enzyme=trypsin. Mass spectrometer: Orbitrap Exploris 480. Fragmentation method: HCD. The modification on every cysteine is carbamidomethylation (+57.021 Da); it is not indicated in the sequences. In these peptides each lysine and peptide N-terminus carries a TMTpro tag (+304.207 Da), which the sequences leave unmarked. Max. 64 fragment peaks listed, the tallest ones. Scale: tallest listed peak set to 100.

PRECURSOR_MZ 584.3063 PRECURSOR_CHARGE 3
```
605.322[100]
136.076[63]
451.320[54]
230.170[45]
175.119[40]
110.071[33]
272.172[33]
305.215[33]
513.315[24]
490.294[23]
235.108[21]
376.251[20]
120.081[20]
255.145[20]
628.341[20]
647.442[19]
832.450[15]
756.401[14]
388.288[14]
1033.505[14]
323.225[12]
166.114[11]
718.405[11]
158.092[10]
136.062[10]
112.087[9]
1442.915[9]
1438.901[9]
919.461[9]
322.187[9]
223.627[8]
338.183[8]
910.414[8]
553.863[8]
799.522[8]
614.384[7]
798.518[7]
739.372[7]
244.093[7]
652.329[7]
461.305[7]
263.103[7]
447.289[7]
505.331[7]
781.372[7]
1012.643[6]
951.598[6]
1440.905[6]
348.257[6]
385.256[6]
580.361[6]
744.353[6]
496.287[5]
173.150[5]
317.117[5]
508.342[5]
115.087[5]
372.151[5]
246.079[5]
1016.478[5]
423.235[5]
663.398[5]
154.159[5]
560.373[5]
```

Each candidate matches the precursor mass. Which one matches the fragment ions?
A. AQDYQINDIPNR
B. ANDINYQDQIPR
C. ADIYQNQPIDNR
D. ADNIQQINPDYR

Selected: B, ANDINYQDQIPR.

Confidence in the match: confident, 99%
What each peak is: 605.322 = b3, 136.076 = Y immonium, 175.119 = y1, 272.172 = y2, 305.215 = tag ion, 513.315 = y4, 490.294 = b2, 376.251 = b1, 255.145 = y2-NH3, 628.341 = y5, 832.450 = b5, 756.401 = y6, 1033.505 = y8, 718.405 = b4, 158.092 = y1-NH3, 112.087 = R-NH3 immonium, 919.461 = y7, 739.372 = y6-NH3, 244.093 = int(QD), 348.257 = a1, 385.256 = y3, 496.287 = y4-NH3, 372.151 = int(QDQ), 1016.478 = y8-NH3